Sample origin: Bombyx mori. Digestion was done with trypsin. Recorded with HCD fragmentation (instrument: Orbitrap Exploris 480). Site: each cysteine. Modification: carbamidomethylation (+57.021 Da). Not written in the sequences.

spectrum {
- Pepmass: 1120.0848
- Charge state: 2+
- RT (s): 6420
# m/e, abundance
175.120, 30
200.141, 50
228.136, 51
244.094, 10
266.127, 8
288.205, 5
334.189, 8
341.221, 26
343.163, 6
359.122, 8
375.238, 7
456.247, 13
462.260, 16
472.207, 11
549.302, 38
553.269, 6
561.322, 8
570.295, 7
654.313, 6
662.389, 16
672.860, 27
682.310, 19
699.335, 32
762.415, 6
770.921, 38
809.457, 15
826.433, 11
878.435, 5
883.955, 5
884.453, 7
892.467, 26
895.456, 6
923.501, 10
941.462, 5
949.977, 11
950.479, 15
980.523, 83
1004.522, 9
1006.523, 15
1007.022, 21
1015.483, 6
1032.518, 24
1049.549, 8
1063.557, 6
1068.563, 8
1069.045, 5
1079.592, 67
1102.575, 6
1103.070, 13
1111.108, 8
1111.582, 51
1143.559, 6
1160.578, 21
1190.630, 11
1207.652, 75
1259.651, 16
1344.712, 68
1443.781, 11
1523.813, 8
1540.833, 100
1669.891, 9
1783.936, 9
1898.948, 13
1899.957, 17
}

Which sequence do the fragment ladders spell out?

The neutral mass calculated from the precursor m/z 1120.0848 and charge 2+ is 2238.155 Da.

y ions: C-terminus first, starting mass water plus a proton (19.018):
y1 175.120: +156.102 = R
y2 288.205: +113.085 = L/I
y3 375.238: +87.033 = S
y5 549.302: +174.064 = maybe S + S
y6 662.389: +113.087 = L/I
y7 809.457: +147.068 = F
y8 923.501: +114.044 = N
y9 980.523: +57.022 = G
y10 1079.592: +99.069 = V
y11 1207.652: +128.060 = Q
y12 1344.712: +137.060 = H
y13 1443.781: +99.069 = V
y14 1540.833: +97.052 = P
y15 1669.891: +129.058 = E
y16 1783.936: +114.045 = N
y17 1898.948: +115.012 = D
Remaining mass between the last y ion and MH+: 340.21 = an unread stretch

In the b series, reading runs from the N-terminus and begins at a proton (1.007):
b2 228.136: +227.129 = possibly A + R, or L/I + N, or Q + V
b3 341.221: +113.085 = L/I
b4 456.247: +115.026 = D
b5 570.295: +114.048 = N
b6 699.335: +129.040 = E
b8 895.456: +196.121 = possibly P + V
b9 1032.518: +137.062 = H
b10 1160.578: +128.060 = Q
b11 1259.651: +99.073 = V

From these steps alone: <gap 227.129>LDNEPVHQVGNFL<gap 174.064>SLR. Mass does not tell L from I, so L stands for either.

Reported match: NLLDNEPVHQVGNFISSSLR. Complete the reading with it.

227.129 = NL (calculated 227.127)
174.064 = SS (calculated 174.064)
Total: 2238.139 Da calculated, 2238.155 Da from the precursor.

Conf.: firm
Fragment annotation: [(175.120, "y1 +R"), (288.205, "y2 +L"), (375.238, "y3 +S"), (549.302, "y5 +SS"), (662.389, "y6 +I"), (809.457, "y7 +F"), (923.501, "y8 +N"), (980.523, "y9 +G"), (1079.592, "y10 +V"), (1207.652, "y11 +Q"), (1344.712, "y12 +H"), (672.860, "y12++"), (1443.781, "y13 +V"), (1540.833, "y14 +P"), (770.921, "y14++"), (1669.891, "y15 +E"), (1783.936, "y16 +N"), (892.467, "y16++"), (1898.948, "y17 +D"), (949.977, "y17++"), (1006.523, "y18++ +L"), (228.136, "b2 +NL"), (341.221, "b3 +L"), (456.247, "b4 +D"), (570.295, "b5 +N"), (699.335, "b6 +E"), (895.456, "b8 +PV"), (1032.518, "b9 +H"), (1160.578, "b10 +Q"), (1259.651, "b11 +V"), (1190.630, "y11-NH3"), (1523.813, "y14-NH3"), (826.433, "y15-H2O++"), (883.955, "y16-NH3++"), (941.462, "y17-NH3++"), (553.269, "b5-NH3"), (682.310, "b6-NH3"), (878.435, "b8-NH3"), (1015.483, "b9-NH3"), (1143.559, "b10-NH3"), (200.141, "a2"), (1004.522, "a9"), (244.094, "int. NE"), (266.127, "int. HQ"), (334.189, "int. PVH"), (343.163, "int. LDN"), (359.122, "int. DNE"), (472.207, "int. LDNE"), (561.322, "int. PVHQV"), (884.453, "y16-NH3++ isotope"), (950.479, "y17++ isotope"), (1007.022, "y18++ isotope"), (1899.957, "y17 isotope")]